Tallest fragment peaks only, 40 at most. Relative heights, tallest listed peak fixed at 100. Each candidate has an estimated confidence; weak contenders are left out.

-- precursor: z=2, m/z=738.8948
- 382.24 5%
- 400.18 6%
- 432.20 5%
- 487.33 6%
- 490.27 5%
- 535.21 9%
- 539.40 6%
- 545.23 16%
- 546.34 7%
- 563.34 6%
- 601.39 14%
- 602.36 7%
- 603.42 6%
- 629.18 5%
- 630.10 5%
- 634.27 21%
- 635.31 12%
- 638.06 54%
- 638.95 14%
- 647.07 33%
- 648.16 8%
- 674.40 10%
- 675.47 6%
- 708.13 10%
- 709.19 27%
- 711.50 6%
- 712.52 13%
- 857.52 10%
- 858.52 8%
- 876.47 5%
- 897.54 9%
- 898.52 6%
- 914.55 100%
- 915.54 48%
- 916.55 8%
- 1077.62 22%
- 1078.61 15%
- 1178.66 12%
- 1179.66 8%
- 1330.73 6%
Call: AINTYGQQNNLLK
Confidence: 99%
Other contenders: nothing close
Modifications: none
Molecular formula: C64H105N19O21
Monoisotopic mass: 1475.7732 Da
Bond coverage: 8 of 12
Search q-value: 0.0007
Source protein: DNA topoisomerase (ATP-hydrolyzing) (parE, Q602B5)
Organism: Mesomycoplasma hyopneumoniae
Precursor neutral mass: 1475.775 Da
Explained peaks:
487.33 y4
601.39 y5
857.52 y7
914.55 y8
1077.62 y9
539.40 y9^2
1178.66 y10
647.07 y11^2
400.18 b4
563.34 b5
876.47 b8
1330.73 b12
711.50 y6-18
712.52 y6-17
897.54 y8-17
638.06 y11-18^2
382.24 b4-18
545.23 b5-18
535.21 a5
898.52 y8-17+i
915.54 y8+i
1078.61 y9+i
1179.66 y10+i

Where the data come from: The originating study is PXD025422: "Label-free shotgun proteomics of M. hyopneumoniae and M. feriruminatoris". Species listed for the study: Mesomycoplasma hyopneumoniae 232 and Mycoplasma feriruminatoris. The sample: strain: 232; material: cells; medium: Hayflick medium without glucose with 0.5% sodium pyruvate; time: 48 h growth. The digestion used trypsin. Instrument: LTQ Orbitrap Velos, CID. Fragment m/z values are accurate only to about 0.5.